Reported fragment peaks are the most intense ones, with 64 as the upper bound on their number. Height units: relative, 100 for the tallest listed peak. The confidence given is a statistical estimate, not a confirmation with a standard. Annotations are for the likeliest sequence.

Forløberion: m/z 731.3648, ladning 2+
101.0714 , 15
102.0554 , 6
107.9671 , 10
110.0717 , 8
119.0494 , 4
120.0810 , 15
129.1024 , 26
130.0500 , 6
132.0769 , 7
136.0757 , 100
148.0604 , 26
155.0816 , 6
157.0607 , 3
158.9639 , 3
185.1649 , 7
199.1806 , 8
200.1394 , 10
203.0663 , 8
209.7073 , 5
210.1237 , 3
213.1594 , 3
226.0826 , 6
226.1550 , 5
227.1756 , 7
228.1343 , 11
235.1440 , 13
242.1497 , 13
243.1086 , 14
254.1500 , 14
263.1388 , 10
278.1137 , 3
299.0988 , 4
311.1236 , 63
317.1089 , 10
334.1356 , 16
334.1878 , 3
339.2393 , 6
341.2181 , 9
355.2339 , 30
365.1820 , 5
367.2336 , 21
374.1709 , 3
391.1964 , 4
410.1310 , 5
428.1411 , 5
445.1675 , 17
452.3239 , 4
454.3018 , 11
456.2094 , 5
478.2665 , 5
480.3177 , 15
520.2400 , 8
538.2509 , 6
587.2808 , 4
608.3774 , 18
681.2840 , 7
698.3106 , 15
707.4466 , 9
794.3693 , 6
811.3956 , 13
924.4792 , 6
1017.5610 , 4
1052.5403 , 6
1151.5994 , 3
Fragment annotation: 148.0604 (y1 +E); 311.1236 (y2 +Y); 538.2509 (y4 +QV); 1017.5610 (y9); 203.0663 (b2 +SD); 317.1089 (b3 +N); 445.1675 (b4 +Q); 698.3106 (b7 +PGV); 811.3956 (b8 +L); 924.4792 (b9 +I); 1052.5403 (b10 +Q); 1151.5994 (b11 +V); 130.0500 (y1-H2O); 520.2400 (y4-H2O); 299.0988 (b3-H2O); 428.1411 (b4-NH3); 681.2840 (b7-NH3); 794.3693 (b8-NH3); 155.0816 (int(PG)); 185.1649 (int(VL-CO)); 199.1806 (int(LI-CO)); 200.1394 (int(QV-CO)); 213.1594 (int(VL)); 227.1756 (int(LI)); 228.1343 (int(QV)); 235.1440 (int(VY-CO)); 242.1497 (int(IQ)); 243.1086 (int(NQ)); 254.1500 (int(PGV)); 263.1388 (int(VY)); 341.2181 (int(IQV)); 355.2339 (int(LIQ)); 367.2336 (int(PGVL)); 391.1964 (int(QVY)); 454.3018 (int(VLIQ)); 480.3177 (int(PGVLI)); 608.3774 (int(PGVLIQ)); 101.0714 (imm Q); 102.0554 (imm E); 136.0757 (imm Y)
Best candidate: SDNQPGVLIQVYE
Confidence: high, 99%
Mods: none
Theoretical neutral mass: 1460.7147 Da
Precursor error: +0.2 ppm
Intensity explained: 77%
Precursor neutral mass: 1460.715 Da
Termini: one end was not made by the enzyme
Order not fixed by the main ion series: S1-D2, P5-V7

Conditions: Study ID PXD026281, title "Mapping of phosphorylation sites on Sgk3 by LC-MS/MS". Species: Homo sapiens. Experimental condition: strain: HEK 293T cells (expression host); material: purified recombinant Sgk3 protein; extract: GluC digest. Digested with Glu-C. MS instrument: Q Exactive. These are deconvoluted peaks, so an ion of higher charge, the precursor included, can appear at its 1+ m/z.